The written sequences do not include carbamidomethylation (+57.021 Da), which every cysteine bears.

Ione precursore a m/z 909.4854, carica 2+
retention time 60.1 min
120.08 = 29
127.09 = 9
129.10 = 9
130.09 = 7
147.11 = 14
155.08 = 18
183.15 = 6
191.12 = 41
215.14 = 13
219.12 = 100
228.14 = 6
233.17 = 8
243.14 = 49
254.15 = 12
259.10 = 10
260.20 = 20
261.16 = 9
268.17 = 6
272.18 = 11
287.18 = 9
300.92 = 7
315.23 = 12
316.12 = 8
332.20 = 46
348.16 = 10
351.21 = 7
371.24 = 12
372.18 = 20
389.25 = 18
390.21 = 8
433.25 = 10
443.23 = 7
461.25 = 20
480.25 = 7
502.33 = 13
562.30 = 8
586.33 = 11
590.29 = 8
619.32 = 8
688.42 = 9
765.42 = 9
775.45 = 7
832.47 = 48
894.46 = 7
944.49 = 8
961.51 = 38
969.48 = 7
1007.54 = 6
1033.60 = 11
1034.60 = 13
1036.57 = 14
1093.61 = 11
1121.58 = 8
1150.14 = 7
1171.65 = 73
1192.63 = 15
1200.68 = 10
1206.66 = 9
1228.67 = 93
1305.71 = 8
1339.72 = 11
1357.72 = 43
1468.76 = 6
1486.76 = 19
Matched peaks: {"147.11": "y1 +K", "260.20": "y2 +L", "389.25": "y3 +E", "502.33": "y4 +I", "688.42": "y5 +W", "775.45": "y6 +S", "832.47": "y7 +G", "961.51": "y8 +E", "1171.65": "y10 +PI", "586.33": "y10++", "1228.67": "y11 +G", "1357.72": "y12 +E", "1486.76": "y13 +E", "219.12": "b2 +AF", "332.20": "b3 +L", "461.25": "b4 +E", "590.29": "b5 +E", "129.10": "y1-H2O", "130.09": "y1-NH3", "371.24": "y3-H2O", "944.49": "y8-NH3", "1468.76": "y13-H2O", "191.12": "a2", "433.25": "a4", "562.30": "a5", "127.09": "int. GP-CO", "155.08": "int. GP", "215.14": "int. LE-CO", "233.17": "int. FL-CO", "243.14": "int. LE", "259.10": "int. EE", "261.16": "int. FL", "268.17": "int. GPI", "316.12": "int. EEG", "372.18": "int. LEE", "390.21": "int. FLE", "120.08": "imm. F"}
Best match: AFLEEGPIEGSWIELK [99%]
Calculated monoisotopic mass: 1816.9247 Da | Share of listed intensity explained: 78% | Backbone bonds with an ion: 13 of 15 | Order not fixed by the main ion series: A1-F2, P7-I8

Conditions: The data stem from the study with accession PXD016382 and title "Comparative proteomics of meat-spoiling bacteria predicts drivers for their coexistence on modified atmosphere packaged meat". Sample conditions: material: bacterial cells; medium: meat simulation medium; time: exponential growth phase. Proteolytic enzyme: trypsin. Instrument: Q Exactive HF-X, HCD.